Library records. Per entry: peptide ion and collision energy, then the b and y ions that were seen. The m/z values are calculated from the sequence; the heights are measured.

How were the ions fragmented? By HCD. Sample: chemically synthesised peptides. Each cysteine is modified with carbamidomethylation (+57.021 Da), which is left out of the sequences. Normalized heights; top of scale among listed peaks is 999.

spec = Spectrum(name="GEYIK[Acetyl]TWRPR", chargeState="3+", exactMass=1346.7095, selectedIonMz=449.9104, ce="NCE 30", mz_array=[175.119, 187.071, 272.172, 307.680, 350.135, 358.204, 443.256, 499.798, 581.330, 715.400, 885.505], intensity_array=[20, 110, 40, 20, 20, 60, 420, 450, 999, 20, 20], ann=["y1", "b2", "y2", "y4++", "b3", "y5++", "y6++", "y7++", "y8++", "y5", "y6"])

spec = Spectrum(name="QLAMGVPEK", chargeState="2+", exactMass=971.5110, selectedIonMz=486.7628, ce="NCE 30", mz_array=[147.113, 242.150, 276.155, 313.187, 330.673, 373.208, 472.277, 529.298, 660.339, 731.376, 844.460], intensity_array=[220, 80, 50, 50, 30, 999, 40, 350, 180, 360, 30], ann=["y1", "b2", "y2", "b3", "y6++", "y3", "y4", "y5", "y6", "y7", "y8"])

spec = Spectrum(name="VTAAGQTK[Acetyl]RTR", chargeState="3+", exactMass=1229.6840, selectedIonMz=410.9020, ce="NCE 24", mz_array=[201.123, 444.754, 480.273, 515.791, 566.315], intensity_array=[90, 70, 180, 999, 609], ann=["b2", "y7++", "y8++", "y9++", "y10++"])

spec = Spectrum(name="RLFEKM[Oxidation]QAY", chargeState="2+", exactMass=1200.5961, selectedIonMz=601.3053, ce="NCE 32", mz_array=[182.081, 253.118, 270.192, 337.703, 381.177, 411.221, 417.261, 475.250, 510.768, 528.212, 546.303, 656.307, 674.398, 821.434, 932.418, 949.492], intensity_array=[318, 136, 114, 45, 45, 114, 272, 227, 295, 45, 999, 23, 772, 204, 23, 45], ann=["y1", "y2", "b2", "b5++", "y3", "b6++", "b3", "b7++", "b8++", "y4", "b4", "y5", "b5", "b6", "y7", "b7"])

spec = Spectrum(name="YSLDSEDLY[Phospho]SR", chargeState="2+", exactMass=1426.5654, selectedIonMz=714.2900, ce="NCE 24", mz_array=[175.119, 251.103, 262.151, 364.187, 475.187, 479.214, 505.181, 532.700, 566.246, 589.242, 618.265, 632.758, 695.288, 733.292, 810.315, 862.334, 949.366, 1064.393, 1166.429, 1177.477, 1264.509], intensity_array=[70, 529, 150, 30, 30, 370, 320, 30, 70, 699, 270, 230, 70, 500, 80, 320, 809, 999, 30, 450, 210], ann=["y1", "b2", "y2", "b3", "y7++", "b4", "y3", "y8++", "b5", "y9++", "y4", "y10++", "b6", "y5", "b7", "y6", "y7", "y8", "b9", "y9", "y10"])

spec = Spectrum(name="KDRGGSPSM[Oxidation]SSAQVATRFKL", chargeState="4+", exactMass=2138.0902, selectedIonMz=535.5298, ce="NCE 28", mz_array=[132.102, 244.129, 260.197, 301.156, 332.711, 349.683, 368.229, 393.199, 417.763, 435.867, 452.243, 466.716, 468.889, 481.793, 510.232, 513.605, 514.273, 517.311, 553.748, 560.827, 563.366, 578.285, 589.267, 601.305, 604.343, 627.307, 632.663, 653.296, 670.006, 671.006, 677.861, 702.830, 721.377, 735.451, 769.903, 785.390, 834.520, 962.578], intensity_array=[758, 69, 69, 69, 34, 207, 138, 276, 138, 69, 103, 310, 103, 103, 207, 379, 172, 172, 241, 207, 69, 103, 620, 172, 861, 138, 69, 999, 344, 344, 344, 276, 138, 861, 69, 69, 413, 69], ann=["y1", "b2", "y2", "b6++", "y5++", "b7++", "y6++", "b8++", "y7++", "b13+++", "y12+++", "b9++", "b14+++", "y8++", "b10++", "y14+++", "b5", "y9++", "b11++", "y10++", "y4", "b17+++", "b12++", "b6", "y11++", "b18+++", "y18+++", "b13++", "b19+++", "y19+++", "y12++", "b14++", "y13++", "y6", "y14++", "b8", "y7", "y8"])

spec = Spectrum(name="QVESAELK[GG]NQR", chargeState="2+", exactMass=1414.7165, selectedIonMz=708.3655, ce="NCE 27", mz_array=[175.119, 228.134, 303.178, 357.177, 386.725, 417.220, 444.209, 486.765, 515.246, 530.281, 594.802, 659.358, 757.373, 772.442, 901.485, 972.522, 999.511, 1059.554, 1188.597, 1287.665], intensity_array=[130, 370, 120, 150, 50, 500, 50, 90, 60, 160, 180, 589, 50, 649, 699, 350, 60, 699, 999, 60], ann=["y1", "b2", "y2", "b3", "y5++", "y3", "b4", "y7++", "b5", "y8++", "y9++", "y4", "b7", "y5", "y6", "y7", "b8", "y8", "y9", "y10"])

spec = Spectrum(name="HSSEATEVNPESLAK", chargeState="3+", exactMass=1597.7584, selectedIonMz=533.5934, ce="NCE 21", mz_array=[147.113, 218.150, 307.132, 322.684, 371.654, 379.706, 418.266, 421.188, 429.240, 441.173, 478.209, 512.210, 544.285, 547.309, 613.258, 644.361, 742.300, 758.404, 841.369, 857.473, 955.412, 986.515], intensity_array=[20, 20, 70, 310, 150, 210, 30, 280, 100, 30, 40, 180, 20, 30, 150, 999, 979, 659, 230, 160, 110, 40], ann=["y1", "y2", "b6++", "y6++", "b7++", "y7++", "y4", "b8++", "y8++", "b4", "b9++", "b5", "y10++", "y5", "b6", "y6", "b7", "y7", "b8", "y8", "b9", "y9"])

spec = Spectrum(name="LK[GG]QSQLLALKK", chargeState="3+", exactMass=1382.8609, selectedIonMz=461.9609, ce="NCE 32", mz_array=[147.113, 230.168, 242.648, 275.208, 286.164, 286.710, 343.252, 350.193, 356.229, 388.292, 406.735, 459.329, 484.288, 514.827, 571.320, 572.413, 635.896, 685.497, 699.378, 812.462, 900.588, 1028.646], intensity_array=[180, 40, 20, 430, 120, 130, 30, 90, 170, 320, 30, 999, 250, 40, 160, 959, 100, 420, 569, 260, 80, 40], ann=["y1", "y4++", "b3++", "y2", "b4++", "y5++", "y6++", "b5++", "b2", "y3", "b6++", "y4", "b3", "y9++", "b4", "y5", "y10++", "y6", "b5", "b6", "y8", "y9"])

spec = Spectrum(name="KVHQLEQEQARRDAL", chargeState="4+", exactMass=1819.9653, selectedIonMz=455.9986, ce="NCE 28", mz_array=[183.118, 247.148, 303.690, 365.230, 368.211, 415.236, 443.569, 479.757, 486.255, 493.288, 531.941, 543.786, 564.964, 608.307, 664.849, 728.879], intensity_array=[133, 200, 200, 266, 200, 133, 67, 266, 133, 133, 200, 999, 400, 999, 400, 133], ann=["b3++", "b4++", "b5++", "b3", "b6++", "y7++", "y11+++", "y8++", "y12+++", "b4", "y13+++", "y9++", "y14+++", "y10++", "y11++", "y12++"])